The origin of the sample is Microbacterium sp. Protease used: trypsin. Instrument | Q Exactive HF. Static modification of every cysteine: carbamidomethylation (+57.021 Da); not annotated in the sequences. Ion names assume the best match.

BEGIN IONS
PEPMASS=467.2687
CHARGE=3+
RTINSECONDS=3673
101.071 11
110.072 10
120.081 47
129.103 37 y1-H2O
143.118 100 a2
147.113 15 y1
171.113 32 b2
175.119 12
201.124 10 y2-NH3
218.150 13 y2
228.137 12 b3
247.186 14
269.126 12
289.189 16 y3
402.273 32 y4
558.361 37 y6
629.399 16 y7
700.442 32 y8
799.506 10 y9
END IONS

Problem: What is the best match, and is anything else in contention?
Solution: GLGSSGAAVAAGVLAAK (prob. 99%)